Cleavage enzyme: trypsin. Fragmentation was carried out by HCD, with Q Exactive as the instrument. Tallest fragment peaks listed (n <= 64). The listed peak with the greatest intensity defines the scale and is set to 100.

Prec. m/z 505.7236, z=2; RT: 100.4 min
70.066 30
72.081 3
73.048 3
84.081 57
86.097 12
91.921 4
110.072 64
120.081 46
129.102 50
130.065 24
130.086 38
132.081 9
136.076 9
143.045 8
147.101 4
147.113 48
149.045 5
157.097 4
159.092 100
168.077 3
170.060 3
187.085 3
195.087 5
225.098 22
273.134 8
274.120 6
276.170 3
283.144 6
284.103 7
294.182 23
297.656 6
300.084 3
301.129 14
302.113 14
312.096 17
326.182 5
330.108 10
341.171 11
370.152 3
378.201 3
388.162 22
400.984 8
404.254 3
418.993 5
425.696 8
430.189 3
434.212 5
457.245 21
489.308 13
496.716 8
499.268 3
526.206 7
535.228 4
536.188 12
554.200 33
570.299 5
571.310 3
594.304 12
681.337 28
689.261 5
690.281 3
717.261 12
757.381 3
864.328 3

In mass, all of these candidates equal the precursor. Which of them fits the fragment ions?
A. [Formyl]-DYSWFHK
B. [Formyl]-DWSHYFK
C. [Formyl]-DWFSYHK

[Formyl]-DWSHYFK, labeled B.

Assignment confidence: 85%
Peak labels: 84.08 = K-NH3 immonium, 110.07 = H immonium, 120.08 = F immonium, 129.10 = y1-H2O+, 130.09 = y1-NH3+, 136.08 = Y immonium, 147.11 = y1+, 159.09 = W immonium, 225.10 = internal SH, 273.13 = internal HY-CO, 274.12 = internal WS, 276.17 = y2-H2O+, 294.18 = y2+, 297.66 = y4++, 301.13 = internal HY, 302.11 = a2+, 312.10 = b2-H2O+, 330.11 = b2+, 341.17 = y5++, 370.15 = internal SHY-H2O, 388.16 = internal SHY, 425.70 = y6-NH3++, 434.21 = y6++, 457.25 = y3+, 496.72 = prec-H2O++, 526.21 = a4+, 535.23 = internal SHYF, 536.19 = b4-H2O+, 554.20 = b4+, 594.30 = y4+, 681.34 = y5+, 717.26 = b5+, 864.33 = b6+